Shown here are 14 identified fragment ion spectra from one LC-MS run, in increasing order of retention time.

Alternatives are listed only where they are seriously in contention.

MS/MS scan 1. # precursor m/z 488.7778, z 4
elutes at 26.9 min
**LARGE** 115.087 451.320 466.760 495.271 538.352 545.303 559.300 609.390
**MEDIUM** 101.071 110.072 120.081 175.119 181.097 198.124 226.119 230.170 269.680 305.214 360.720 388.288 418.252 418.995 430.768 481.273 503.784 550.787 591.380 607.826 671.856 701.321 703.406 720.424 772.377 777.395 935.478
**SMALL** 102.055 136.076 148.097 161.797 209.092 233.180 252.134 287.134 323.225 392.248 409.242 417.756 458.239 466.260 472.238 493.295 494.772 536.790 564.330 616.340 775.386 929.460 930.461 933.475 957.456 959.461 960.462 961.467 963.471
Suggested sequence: (+304.21)-STARPN(+0.98)GQPQASK(+304.21) picked at isotope +1 (fairly confident, 90%)
Formula: C70[13C]14H141N21[15N]4O27 | Bond coverage: 12 of 12 | Protein match: Ras-related protein Rab-5B (RAB5B, P61020) | Location: 5-17
Explained peaks: 451.320 (y1), 538.352 (y2), 269.680 (y2^2+), 609.390 (y3), 417.756 (y5^2+), 616.340 (y9^2+), 392.248 (b1), 493.295 (b2), 564.330 (b3), 360.720 (b4^2+), 409.242 (b5^2+), 466.760 (b6^2+), 495.271 (b7^2+), 559.300 (b8^2+), 607.826 (b9^2+), 671.856 (b10^2+), 591.380 (y3-H2O), 703.406 (b4-NH3), 550.787 (b8-NH3^2+), 198.124 (internal QP-CO), 226.119 (internal QP), 287.134 (internal QAS), 101.071 (imm Q), 305.214 (cleaved tag)

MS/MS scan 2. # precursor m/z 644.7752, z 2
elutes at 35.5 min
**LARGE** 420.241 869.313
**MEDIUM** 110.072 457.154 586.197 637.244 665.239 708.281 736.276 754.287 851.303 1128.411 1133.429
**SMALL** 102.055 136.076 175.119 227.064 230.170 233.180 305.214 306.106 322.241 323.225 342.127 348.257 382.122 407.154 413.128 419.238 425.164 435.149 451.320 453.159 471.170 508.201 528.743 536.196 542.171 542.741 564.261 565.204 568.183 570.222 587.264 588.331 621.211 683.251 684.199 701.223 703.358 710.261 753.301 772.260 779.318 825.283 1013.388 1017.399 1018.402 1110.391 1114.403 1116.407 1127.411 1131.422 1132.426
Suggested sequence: (+304.21)-DPADETEAD, carrying a sodium ion in place of a proton (+21.982 Da) at an undetermined site (fairly confident, 90%)
Protein match: Stathmin (STMN1, P16949) | Location: 141-149
Explained peaks: 457.154 (y4), 586.197 (y5), 701.223 (y6), 772.260 (y7), 869.313 (y8), 420.241 (b1), 588.331 (b3), 703.358 (b4), 568.183 (y5-H2O), 851.303 (y8-H2O), 382.122 (internal ETE(+21.98)), 453.159 (internal ETE(+21.98)A), 665.239 (internal PADETE(+21.98)), 102.055 (imm E), 305.214 (cleaved tag)

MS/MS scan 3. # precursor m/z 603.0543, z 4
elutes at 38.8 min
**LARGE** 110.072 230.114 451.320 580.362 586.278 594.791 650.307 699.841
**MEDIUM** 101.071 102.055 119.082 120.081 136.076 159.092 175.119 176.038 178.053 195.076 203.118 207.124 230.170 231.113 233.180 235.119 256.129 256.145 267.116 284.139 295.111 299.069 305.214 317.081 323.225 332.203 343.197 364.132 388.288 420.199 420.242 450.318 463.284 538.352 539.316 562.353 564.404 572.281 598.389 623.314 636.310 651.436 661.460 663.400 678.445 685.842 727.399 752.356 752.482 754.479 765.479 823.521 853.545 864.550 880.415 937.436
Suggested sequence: (+304.21)-GTC(+57.02)EQGPHQVPWM(+15.99)EK(+304.21) picked at isotope +1 (confident, 98%)
Formula: C92[13C]14H164N24[15N]4O31S2 | Bond coverage: 11 of 14 | Protein match: Progranulin (GRN, P28799) | Location: 333-347
Explained peaks: 451.320 (y1), 580.362 (y2), 727.399 (y3), 463.284 (b2), 623.314 (b3), 752.356 (b4), 880.415 (b5), 937.436 (b6), 586.278 (b8^2+), 650.307 (b9^2+), 699.841 (b10^2+), 562.353 (y2-H2O), 663.400 (y3-CH4SO), 420.199 (internal QGPH), 101.071 (imm Q), 102.055 (imm E), 110.072 (imm H), 159.092 (imm W), 305.214 (cleaved tag)

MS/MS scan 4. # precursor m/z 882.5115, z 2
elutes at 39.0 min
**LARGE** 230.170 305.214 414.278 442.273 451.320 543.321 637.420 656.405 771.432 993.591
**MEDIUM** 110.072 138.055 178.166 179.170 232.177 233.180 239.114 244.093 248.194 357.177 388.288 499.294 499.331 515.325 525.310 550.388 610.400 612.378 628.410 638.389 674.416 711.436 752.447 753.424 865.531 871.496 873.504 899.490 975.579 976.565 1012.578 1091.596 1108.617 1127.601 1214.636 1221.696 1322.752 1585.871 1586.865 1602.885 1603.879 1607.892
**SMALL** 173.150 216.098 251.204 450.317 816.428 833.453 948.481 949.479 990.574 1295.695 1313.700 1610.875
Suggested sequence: (+304.21)-HTLN(+0.98)QIDSVK(+304.21) (confident, 99%)
Formula: C65[13C]14H132N16[15N]4O24 | Bond coverage: 9 of 9 | Protein match: Alpha-2-HS-glycoprotein (AHSG, P12763) | Location: 58-67
Explained peaks: 451.320 (y1), 550.388 (y2), 637.420 (y3), 752.447 (y4), 865.531 (y5), 993.591 (y6), 1108.617 (y7), 1221.696 (y8), 1322.752 (y9), 442.273 (b1), 543.321 (b2), 656.405 (b3), 771.432 (b4), 899.490 (b5), 1012.578 (b6), 1127.601 (b7), 1214.636 (b8), 1313.700 (b9), 975.579 (y6-H2O), 976.565 (y6-NH3), 1091.596 (y7-NH3), 525.310 (b2-H2O), 638.389 (b3-H2O), 753.424 (b4-H2O), 1295.695 (b9-H2O), 414.278 (a1), 515.325 (a2), 628.410 (a3), 871.496 (a5), 873.504 (precursor-H2O^2+), 216.098 (internal N(+0.98)Q-CO), 244.093 (internal N(+0.98)Q), 357.177 (internal LN(+0.98)Q), 110.072 (imm H), 305.214 (cleaved tag)

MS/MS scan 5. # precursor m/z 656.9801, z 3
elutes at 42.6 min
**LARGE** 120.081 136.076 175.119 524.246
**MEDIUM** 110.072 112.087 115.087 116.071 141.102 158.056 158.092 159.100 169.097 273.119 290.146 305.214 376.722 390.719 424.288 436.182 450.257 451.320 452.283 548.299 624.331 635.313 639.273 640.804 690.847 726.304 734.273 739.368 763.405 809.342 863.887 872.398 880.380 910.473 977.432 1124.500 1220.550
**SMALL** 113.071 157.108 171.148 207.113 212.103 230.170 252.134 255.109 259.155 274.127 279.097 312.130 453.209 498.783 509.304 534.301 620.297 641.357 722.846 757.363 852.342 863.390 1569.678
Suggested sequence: (+304.21)-FGDRFPAM(+15.99)SDAYDR picked at isotope +1 (confident, 99%)
Formula: C80[13C]7H127N21[15N]2O27S | Bond coverage: 11 of 13 | Protein match: Purine nucleoside phosphorylase (PNP, P00491) | Location: 155-168
Explained peaks: 175.119 (y1), 290.146 (y2), 453.209 (y3), 524.246 (y4), 639.273 (y5), 726.304 (y6), 452.283 (b1), 509.304 (b2), 624.331 (b3), 390.719 (b4^2+), 548.299 (b7^2+), 722.846 (b10^2+), 157.108 (y1-H2O), 158.092 (y1-NH3), 273.119 (y2-NH3), 436.182 (y3-NH3), 809.342 (y7-CH4SO), 880.380 (y8-CH4SO), 977.432 (y9-CH4SO), 1124.500 (y10-CH4SO), 763.405 (b4-NH3), 910.473 (b5-NH3), 424.288 (a1), 635.313 (precursor-CH4SO^3+), 141.102 (internal PA-CO), 169.097 (internal PA), 279.097 (internal YD), 112.087 (imm R-NH3), 120.081 (imm F), 136.076 (imm Y), 305.214 (cleaved tag)

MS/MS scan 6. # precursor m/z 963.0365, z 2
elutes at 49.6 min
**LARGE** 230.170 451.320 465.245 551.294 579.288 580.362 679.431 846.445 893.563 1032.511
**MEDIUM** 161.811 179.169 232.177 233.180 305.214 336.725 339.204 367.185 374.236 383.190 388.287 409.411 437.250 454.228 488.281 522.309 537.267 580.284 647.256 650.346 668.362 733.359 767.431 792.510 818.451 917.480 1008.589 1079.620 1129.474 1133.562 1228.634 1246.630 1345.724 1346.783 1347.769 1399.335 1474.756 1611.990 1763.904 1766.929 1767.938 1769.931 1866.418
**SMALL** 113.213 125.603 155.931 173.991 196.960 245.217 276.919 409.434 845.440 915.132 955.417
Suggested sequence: (+304.21)-C(+57.02)NPGLADTIVEK(+304.21) (confident, 99%)
Formula: C71[13C]14H143N17[15N]4O26S | Bond coverage: 10 of 11 | Protein match: Glycogen phosphorylase, brain form (PYGB, P11216) | Location: 496-507
Explained peaks: 451.320 (y1), 580.362 (y2), 679.431 (y3), 792.510 (y4), 893.563 (y5), 1008.589 (y6), 1079.620 (y7), 1346.783 (y10), 465.245 (b1), 579.288 (b2), 733.359 (b4), 846.445 (b5), 917.480 (b6), 1032.511 (b7), 1133.562 (b8), 1246.630 (b9), 1474.756 (b11), 1228.634 (b9-H2O), 437.250 (a1), 551.294 (a2), 818.451 (a5), 339.204 (internal PGLA), 454.228 (internal PGLAD), 305.214 (cleaved tag)

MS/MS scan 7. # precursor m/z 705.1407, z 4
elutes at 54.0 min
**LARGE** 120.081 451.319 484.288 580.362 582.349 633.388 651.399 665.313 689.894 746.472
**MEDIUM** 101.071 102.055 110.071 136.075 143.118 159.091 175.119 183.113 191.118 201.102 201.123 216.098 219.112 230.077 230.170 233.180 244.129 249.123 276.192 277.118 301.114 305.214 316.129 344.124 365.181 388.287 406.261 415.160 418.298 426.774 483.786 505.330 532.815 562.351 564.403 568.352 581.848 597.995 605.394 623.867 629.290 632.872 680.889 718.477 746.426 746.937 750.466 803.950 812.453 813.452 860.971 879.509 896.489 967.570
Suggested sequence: (+304.21)-K(+304.21)DDPVTNLN(+0.98)NAFEVAEK(+304.21) (fairly confident, 85%) or (+304.21)-K(+304.21)DDPVTNLNN(+0.98)AFEVAEK(+304.21) (doubtful, 10%)
Formula: C106[13C]21H204N24[15N]6O40 | Bond coverage: 14 of 16 | Protein match: Alpha-actinin-4 (ACTN4, O43707) | Location: 217-233
Explained peaks, assuming the first: 451.319 (y1), 580.362 (y2), 651.399 (y3), 750.466 (y4), 879.509 (y5), 426.774 (b2^2+), 967.570 (b3), 484.288 (b3^2+), 532.815 (b4^2+), 582.349 (b5^2+), 632.872 (b6^2+), 689.894 (b7^2+), 803.950 (b9^2+), 860.971 (b10^2+), 896.489 (b11^2+), 562.351 (y2-H2O), 633.388 (y3-H2O), 623.867 (b6-H2O^2+), 680.889 (b7-H2O^2+), 183.113 (internal VT-H2O), 191.118 (internal AF-CO), 201.123 (internal VT), 216.098 (internal TN), 219.112 (internal AF), 230.077 (internal N(+0.98)N), 249.123 (internal FE-CO), 277.118 (internal FE), 301.114 (internal N(+0.98)NA), 102.055 (imm E), 120.081 (imm F), 305.214 (cleaved tag)

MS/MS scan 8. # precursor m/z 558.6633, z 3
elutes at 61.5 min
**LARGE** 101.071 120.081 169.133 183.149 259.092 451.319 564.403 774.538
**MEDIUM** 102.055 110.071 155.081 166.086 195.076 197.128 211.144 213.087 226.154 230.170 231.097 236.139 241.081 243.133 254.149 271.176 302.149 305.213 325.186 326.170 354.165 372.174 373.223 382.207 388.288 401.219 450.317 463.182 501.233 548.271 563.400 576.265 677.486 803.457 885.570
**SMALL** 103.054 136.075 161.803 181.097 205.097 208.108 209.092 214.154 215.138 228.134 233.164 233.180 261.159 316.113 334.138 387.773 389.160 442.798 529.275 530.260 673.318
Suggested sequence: EEIFGPVQPILK(+304.21) (confident, 99%)
Formula: C73[13C]7H129N15[15N]2O21 | Bond coverage: 8 of 11 | Protein match: Retinaldehyde dehydrogenase 3 (ALDH1A3, P47895) | Location: 410-421
Explained peaks: 451.319 (y1), 564.403 (y2), 677.486 (y3), 774.538 (y4), 387.773 (y4^2+), 259.092 (b2), 372.174 (b3), 576.265 (b5), 673.318 (b6), 885.570 (y5-NH3), 241.081 (b2-H2O), 354.165 (b3-H2O), 501.233 (b4-H2O), 102.055 (a1), 231.097 (a2), 548.271 (a5), 155.081 (internal GP), 169.133 (internal PV-CO), 183.149 (internal PI-CO), 197.128 (internal PV), 205.097 (internal FG), 211.144 (internal PI), 215.138 (internal EI-CO), 228.134 (internal VQ), 233.164 (internal IF-CO), 243.133 (internal EI), 254.149 (internal GPV), 261.159 (internal IF), 302.149 (internal FGP), 325.186 (internal PVQ), 382.207 (internal GPVQ), 401.219 (internal FGPV), 101.071 (imm Q), 120.081 (imm F), 305.213 (cleaved tag)

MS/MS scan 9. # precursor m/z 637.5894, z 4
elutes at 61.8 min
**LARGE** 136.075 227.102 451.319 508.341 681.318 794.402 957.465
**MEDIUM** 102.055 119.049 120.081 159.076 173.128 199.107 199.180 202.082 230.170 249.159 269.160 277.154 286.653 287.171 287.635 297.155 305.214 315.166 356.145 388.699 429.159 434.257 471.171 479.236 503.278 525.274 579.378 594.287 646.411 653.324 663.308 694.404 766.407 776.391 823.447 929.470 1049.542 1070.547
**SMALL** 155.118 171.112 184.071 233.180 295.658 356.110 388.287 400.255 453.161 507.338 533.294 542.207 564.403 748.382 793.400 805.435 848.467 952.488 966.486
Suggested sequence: (+304.21)-EC(+57.02)SIYLIGGSIPEEDAGK(+304.21) picked at isotope +1 (confident, 99%)
Formula: C99[13C]14H182N22[15N]4O37S | Bond coverage: 13 of 17 | Protein match: Omega-amidase NIT2 (NIT2, Q9NQR4) | Location: 75-92
Explained peaks: 451.319 (y1), 508.341 (y2), 579.378 (y3), 694.404 (y4), 823.447 (y5), 952.488 (y6), 1049.542 (y7), 525.274 (y7^2+), 434.257 (b1), 594.287 (b2), 681.318 (b3), 794.402 (b4), 957.465 (b5), 1070.547 (b6), 805.435 (y5-H2O), 663.308 (b3-H2O), 776.391 (b4-H2O), 653.324 (a3), 766.407 (a4), 929.470 (a5), 171.112 (internal IG), 184.071 (internal GGS-H2O), 199.107 (internal PE-CO), 202.082 (internal GGS), 227.102 (internal PE), 249.159 (internal IY-CO), 277.154 (internal IY), 315.166 (internal IGGS), 356.145 (internal PEE), 471.171 (internal PEED), 542.207 (internal PEEDA), 102.055 (imm E), 136.075 (imm Y), 305.214 (cleaved tag)

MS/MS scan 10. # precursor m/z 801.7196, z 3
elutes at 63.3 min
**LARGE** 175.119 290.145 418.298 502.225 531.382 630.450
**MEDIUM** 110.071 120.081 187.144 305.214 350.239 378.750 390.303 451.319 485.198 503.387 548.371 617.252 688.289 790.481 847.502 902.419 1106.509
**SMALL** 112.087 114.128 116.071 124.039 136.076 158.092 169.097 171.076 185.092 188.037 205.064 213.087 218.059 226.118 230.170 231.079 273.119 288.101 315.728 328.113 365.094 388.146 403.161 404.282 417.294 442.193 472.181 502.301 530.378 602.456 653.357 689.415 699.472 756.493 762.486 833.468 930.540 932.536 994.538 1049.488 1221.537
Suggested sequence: (+304.21)-LIVC(+57.02)GM(+15.99)TSN(+0.98)GFTIADPDDR (fairly confident, 90%)
Formula: C95[13C]7H164N24[15N]2O36S2 | Bond coverage: 15 of 18 | Protein match: RNA-binding protein RO60 (RO60, P10155) | Location: 496-514
Explained peaks: 175.119 (y1), 290.145 (y2), 502.225 (y4), 617.252 (y5), 688.289 (y6), 902.419 (y8), 1049.488 (y9), 1106.509 (y10), 1221.537 (y11), 418.298 (b1), 531.382 (b2), 630.450 (b3), 790.481 (b4), 847.502 (b5), 994.538 (b6), 158.092 (y1-NH3), 273.119 (y2-NH3), 388.146 (y3-NH3), 485.198 (y4-NH3), 930.540 (b6-CH4SO), 390.303 (a1), 503.387 (a2), 602.456 (a3), 762.486 (a4), 185.092 (internal DP-CO), 205.064 (internal GM(+15.99)), 213.087 (internal DP), 218.059 (internal C(+57.02)G), 328.113 (internal DPD), 365.094 (internal C(+57.02)GM(+15.99)), 112.087 (imm R-NH3), 120.081 (imm F), 305.214 (cleaved tag)

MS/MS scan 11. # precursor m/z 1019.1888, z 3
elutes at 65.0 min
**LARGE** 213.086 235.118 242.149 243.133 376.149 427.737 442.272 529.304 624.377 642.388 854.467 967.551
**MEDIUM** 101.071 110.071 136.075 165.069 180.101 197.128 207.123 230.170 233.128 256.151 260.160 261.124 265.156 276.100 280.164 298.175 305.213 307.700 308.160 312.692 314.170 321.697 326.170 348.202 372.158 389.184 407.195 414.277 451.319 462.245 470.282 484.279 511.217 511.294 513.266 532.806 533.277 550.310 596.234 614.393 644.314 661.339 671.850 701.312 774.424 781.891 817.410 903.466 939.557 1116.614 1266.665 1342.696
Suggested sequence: (+304.21)-HSLPDLPYDYGALEPHINAQIM(+15.99)QL (fairly confident, 90%)
Formula: C132[13C]7H212N32[15N]2O41S | Bond coverage: 11 of 23 | Protein match: Superoxide dismutase [Mn], mitochondrial (SOD2, P04179) | Location: 26-49
Explained peaks: 260.160 (y2), 407.195 (y3), 442.272 (b1), 529.304 (b2), 265.156 (b2^2+), 642.388 (b3), 321.697 (b3^2+), 854.467 (b5), 427.737 (b5^2+), 967.551 (b6), 484.279 (b6^2+), 532.806 (b7^2+), 1342.696 (b9), 671.850 (b9^2+), 781.891 (b11^2+), 817.410 (b12^2+), 242.149 (y2-H2O), 243.133 (y2-NH3), 389.184 (y3-H2O), 1116.614 (y10-CH4SO), 511.294 (b2-H2O), 256.151 (b2-H2O^2+), 624.377 (b3-H2O), 312.692 (b3-H2O^2+), 414.277 (a1), 614.393 (a3), 939.557 (a6), 207.123 (internal PH-CO), 213.086 (internal PD), 233.128 (internal PY-CO), 235.118 (internal PH), 261.124 (internal PY), 276.100 (internal M(+15.99)Q), 280.164 (internal SLP-H2O), 298.175 (internal SLP), 314.170 (internal ALE), 326.170 (internal LPD), 348.202 (internal PHI), 376.149 (internal PYD), 462.245 (internal PHIN), 596.234 (internal PYDYG), 661.339 (internal PHINAQ), 701.312 (internal PDLPYD), 101.071 (imm Q), 110.071 (imm H), 136.075 (imm Y), 305.213 (cleaved tag)

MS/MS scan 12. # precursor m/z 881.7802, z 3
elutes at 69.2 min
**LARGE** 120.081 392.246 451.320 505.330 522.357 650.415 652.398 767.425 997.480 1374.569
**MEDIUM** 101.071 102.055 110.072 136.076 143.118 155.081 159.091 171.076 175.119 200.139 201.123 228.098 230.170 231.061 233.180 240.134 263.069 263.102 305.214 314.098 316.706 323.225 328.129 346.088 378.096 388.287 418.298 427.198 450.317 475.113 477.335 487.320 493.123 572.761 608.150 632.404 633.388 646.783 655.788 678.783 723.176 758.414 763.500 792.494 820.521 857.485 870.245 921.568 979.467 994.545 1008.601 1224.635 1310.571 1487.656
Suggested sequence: (+304.21)-SIFDDDM(+15.99)DDIFSTGIQAK(+304.21) picked at isotope +1 (confident, 99%)
Formula: C103[13C]14H182N22[15N]4O40S | Bond coverage: 14 of 17 | Protein match: WASH complex subunit 2C (WASHC2C, Q9Y4E1) | Location: 1289-1306
Explained peaks: 451.320 (y1), 522.357 (y2), 650.415 (y3), 763.500 (y4), 820.521 (y5), 921.568 (y6), 1008.601 (y7), 392.246 (b1), 505.330 (b2), 652.398 (b3), 767.425 (b4), 997.480 (b6), 1374.569 (b9), 1487.656 (b10), 632.404 (y3-H2O), 633.388 (y3-NH3), 487.320 (b2-H2O), 979.467 (b6-H2O), 1310.571 (b9-CH4SO), 477.335 (a2), 231.061 (internal DD), 263.069 (internal DM(+15.99)), 263.102 (internal FD), 346.088 (internal DDD), 378.096 (internal DDM(+15.99)), 493.123 (internal DDDM(+15.99)), 101.071 (imm Q), 120.081 (imm F), 305.214 (cleaved tag)

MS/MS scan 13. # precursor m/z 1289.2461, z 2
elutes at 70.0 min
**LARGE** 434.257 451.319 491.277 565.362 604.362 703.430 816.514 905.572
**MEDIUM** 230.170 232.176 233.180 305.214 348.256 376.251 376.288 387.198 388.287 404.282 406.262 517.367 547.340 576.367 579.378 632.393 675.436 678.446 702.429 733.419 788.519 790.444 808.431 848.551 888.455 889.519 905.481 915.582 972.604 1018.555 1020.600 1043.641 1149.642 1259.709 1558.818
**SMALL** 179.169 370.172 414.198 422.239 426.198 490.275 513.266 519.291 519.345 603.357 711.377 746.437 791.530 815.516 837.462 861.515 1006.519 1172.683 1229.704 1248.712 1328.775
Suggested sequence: (+304.21)-ADLVIVGAEGVVEN(+0.98)GGIINK(+304.21) picked at isotope +1 (fairly confident, 90%)
Formula: C102[13C]14H196N24[15N]4O36 | Bond coverage: 19 of 19 | Protein match: Translation initiation factor eIF2B subunit alpha (EIF2B1, Q14232) | Location: 190-209
Explained peaks: 451.319 (y1), 565.362 (y2), 678.446 (y3), 791.530 (y4), 848.551 (y5), 905.572 (y6), 1020.600 (y7), 1149.642 (y8), 1248.712 (y9), 376.251 (b1), 491.277 (b2), 604.362 (b3), 703.430 (b4), 816.514 (b5), 915.582 (b6), 972.604 (b7), 1043.641 (b8), 1172.683 (b9), 1229.704 (b10), 1328.775 (b11), 348.256 (a1), 576.367 (a3), 675.436 (a4), 788.519 (a5), 305.214 (cleaved tag)

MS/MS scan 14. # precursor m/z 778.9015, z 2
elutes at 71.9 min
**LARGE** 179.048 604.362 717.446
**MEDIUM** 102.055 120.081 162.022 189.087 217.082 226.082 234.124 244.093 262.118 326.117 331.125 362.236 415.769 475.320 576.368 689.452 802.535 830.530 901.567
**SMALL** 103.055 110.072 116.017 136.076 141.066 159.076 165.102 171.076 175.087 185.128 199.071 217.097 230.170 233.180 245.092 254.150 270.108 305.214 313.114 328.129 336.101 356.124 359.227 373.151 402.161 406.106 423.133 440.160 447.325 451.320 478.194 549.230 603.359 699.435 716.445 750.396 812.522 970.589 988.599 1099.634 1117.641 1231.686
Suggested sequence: (+304.21)-GLELIASENFC(+57.02) (confident, 99%)
Formula: C62[13C]7H110N14[15N]2O22S | Bond coverage: 10 of 10 | Protein match: Serine hydroxymethyltransferase, mitochondrial (SHMT2, P34897) | Location: 70-80
Explained peaks: 179.048 (y1), 326.117 (y2), 440.160 (y3), 362.236 (b1), 475.320 (b2), 604.362 (b3), 717.446 (b4), 830.530 (b5), 901.567 (b6), 988.599 (b7), 1117.641 (b8), 1231.686 (b9), 423.133 (y3-NH3), 699.435 (b4-H2O), 812.522 (b5-H2O), 970.589 (b7-H2O), 1099.634 (b8-H2O), 447.325 (a2), 576.368 (a3), 689.452 (a4), 802.535 (a5), 141.066 (internal AS-H2O), 159.076 (internal AS), 185.128 (internal IA), 189.087 (internal SE-CO), 199.071 (internal SE-H2O), 217.082 (internal SE), 226.082 (internal EN-H2O), 234.124 (internal NF-CO), 244.093 (internal EN), 262.118 (internal NF), 313.114 (internal SEN-H2O), 331.125 (internal SEN), 402.161 (internal ASEN), 478.194 (internal SENF), 102.055 (imm E), 120.081 (imm F), 305.214 (cleaved tag)

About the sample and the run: The sample is from Homo sapiens. Sample details: strain: PC3; fraction: 8. The protein sample was treated with trypsin for digestion. Note that the data were acquired on Q Exactive with HCD fragmentation.